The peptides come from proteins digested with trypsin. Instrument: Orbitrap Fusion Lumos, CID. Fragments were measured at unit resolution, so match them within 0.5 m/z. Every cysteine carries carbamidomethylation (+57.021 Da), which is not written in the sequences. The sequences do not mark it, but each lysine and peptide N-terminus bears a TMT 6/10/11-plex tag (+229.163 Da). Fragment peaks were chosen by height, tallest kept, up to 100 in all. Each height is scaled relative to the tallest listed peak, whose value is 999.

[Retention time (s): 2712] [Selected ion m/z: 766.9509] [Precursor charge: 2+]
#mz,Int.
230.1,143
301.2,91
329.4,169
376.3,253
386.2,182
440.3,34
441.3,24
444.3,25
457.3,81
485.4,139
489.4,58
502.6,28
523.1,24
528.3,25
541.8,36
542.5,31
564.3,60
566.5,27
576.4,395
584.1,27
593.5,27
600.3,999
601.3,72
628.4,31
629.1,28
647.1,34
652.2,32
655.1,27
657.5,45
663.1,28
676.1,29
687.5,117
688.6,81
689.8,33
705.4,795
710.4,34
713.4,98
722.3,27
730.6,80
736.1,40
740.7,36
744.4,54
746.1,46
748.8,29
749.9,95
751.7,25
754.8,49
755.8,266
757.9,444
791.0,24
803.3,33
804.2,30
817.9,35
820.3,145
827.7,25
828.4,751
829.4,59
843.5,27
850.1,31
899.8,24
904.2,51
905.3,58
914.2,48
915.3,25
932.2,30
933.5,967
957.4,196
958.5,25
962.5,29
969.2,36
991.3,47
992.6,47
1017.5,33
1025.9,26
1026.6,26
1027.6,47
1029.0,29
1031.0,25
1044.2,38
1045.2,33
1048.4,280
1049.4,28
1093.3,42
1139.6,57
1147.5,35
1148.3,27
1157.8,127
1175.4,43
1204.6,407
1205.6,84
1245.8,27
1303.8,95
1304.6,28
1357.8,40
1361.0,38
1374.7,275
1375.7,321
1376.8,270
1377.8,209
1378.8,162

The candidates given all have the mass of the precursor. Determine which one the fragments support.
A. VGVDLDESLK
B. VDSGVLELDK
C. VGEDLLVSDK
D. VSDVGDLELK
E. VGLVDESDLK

Chosen: A (VGVDLDESLK).

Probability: 0.99
Annotation: 301.2 = a1, 329.4 = b1, 376.3 = y1, 386.2 = b2, 457.3 = a3, 485.4 = b3, 489.4 = y2, 576.4 = y3, 600.3 = b4, 601.3 = b4 13C, 687.5 = y4-H2O, 705.4 = y4, 713.4 = b5, 757.9 = parent-H2O(2+), 803.3 = y5-NH3, 820.3 = y5, 828.4 = b6, 829.4 = b6 13C, 933.5 = y6, 957.4 = b7, 958.5 = b7 13C, 1048.4 = y7, 1049.4 = y7 13C, 1139.6 = b9-H2O, 1147.5 = y8, 1204.6 = y9, 1205.6 = y9 13C